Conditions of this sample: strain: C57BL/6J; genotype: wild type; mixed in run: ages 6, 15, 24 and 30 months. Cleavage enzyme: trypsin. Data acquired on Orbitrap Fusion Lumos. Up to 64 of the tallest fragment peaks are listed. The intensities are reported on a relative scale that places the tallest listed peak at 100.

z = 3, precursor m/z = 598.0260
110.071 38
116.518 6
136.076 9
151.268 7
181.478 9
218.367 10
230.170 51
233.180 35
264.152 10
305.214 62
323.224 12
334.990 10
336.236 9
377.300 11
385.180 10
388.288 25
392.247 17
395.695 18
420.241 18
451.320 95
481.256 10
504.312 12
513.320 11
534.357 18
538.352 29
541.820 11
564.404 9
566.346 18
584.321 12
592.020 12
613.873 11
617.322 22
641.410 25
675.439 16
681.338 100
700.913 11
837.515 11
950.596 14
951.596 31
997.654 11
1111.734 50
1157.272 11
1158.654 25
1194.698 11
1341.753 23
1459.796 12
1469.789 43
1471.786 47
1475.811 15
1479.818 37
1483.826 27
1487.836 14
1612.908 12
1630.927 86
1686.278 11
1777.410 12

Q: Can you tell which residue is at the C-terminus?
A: Lysine (K).

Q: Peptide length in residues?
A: The peptide is 8 residues long.

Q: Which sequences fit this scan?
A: (tmtpro)-SSSDLK(tmtpro)DK(tmtpro) (85%)

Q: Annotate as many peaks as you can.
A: 451.320 = y1, 566.346 = y2, 1111.734 = y4, 700.913 = y7(2+), 392.247 = b1, 681.338 = b4, 613.873 = b6(2+), 1341.753 = b7, 592.020 = precursor-H2O(3+), 305.214 = cleaved tag

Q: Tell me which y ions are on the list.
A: y1, y2, y4 and y7.

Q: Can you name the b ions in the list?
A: b1, b4, b6 and b7.